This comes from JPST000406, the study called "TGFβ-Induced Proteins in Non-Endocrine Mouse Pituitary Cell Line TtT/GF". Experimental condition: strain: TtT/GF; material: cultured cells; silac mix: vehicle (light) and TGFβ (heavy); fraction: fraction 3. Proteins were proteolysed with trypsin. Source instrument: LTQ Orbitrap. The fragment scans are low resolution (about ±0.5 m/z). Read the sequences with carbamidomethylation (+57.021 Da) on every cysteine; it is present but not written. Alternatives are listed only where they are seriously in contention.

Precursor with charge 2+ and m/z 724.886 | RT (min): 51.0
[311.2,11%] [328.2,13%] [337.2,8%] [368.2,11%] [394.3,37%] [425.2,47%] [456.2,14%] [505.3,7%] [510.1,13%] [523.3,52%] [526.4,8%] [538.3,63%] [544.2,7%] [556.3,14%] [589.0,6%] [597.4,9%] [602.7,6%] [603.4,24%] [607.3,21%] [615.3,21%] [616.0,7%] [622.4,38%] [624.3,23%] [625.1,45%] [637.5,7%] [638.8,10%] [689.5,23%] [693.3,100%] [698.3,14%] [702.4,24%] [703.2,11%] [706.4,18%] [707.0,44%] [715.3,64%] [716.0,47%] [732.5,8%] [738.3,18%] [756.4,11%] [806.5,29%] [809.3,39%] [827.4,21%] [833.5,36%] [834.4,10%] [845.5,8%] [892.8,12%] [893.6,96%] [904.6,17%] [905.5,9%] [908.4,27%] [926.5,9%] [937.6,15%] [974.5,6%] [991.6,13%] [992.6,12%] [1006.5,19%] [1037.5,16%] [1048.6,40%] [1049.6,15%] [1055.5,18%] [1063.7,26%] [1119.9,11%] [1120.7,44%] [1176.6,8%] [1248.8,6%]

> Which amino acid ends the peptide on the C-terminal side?
Lysine, i.e. K.

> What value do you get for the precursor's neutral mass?
1447.757 Da, which is the difference m/z − 1.00728 multiplied by 2.

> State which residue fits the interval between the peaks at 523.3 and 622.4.
Difference 99.1, in line with valine (V) (residue mass 99.1).

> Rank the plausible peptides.
* EAGAGGLSIAVEGPSK[+6.0201]: 99%

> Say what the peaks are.
311.2 b4-H2O+, 337.2 y3+, 368.2 b5-H2O+, 394.3 y4+, 425.2 b6-H2O+, 505.3 y5-H2O+, 523.3 y5+, 538.3 b7-H2O+, 556.3 b7+, 622.4 y6+, 625.1 y14++, 693.3 y7+, 716.0 parent-H2O++, 756.4 b9+, 806.5 y8+, 827.4 b10+, 893.6 y9+, 926.5 b11+, 1037.5 b12-H2O+, 1055.5 b12+, 1063.7 y11+, 1120.7 y12+, 1248.8 y14+

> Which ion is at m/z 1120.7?
m/z 1120.7 is due to y12+, that is, the last 12 residues (GGLSIAVEGPSK), charge 1+.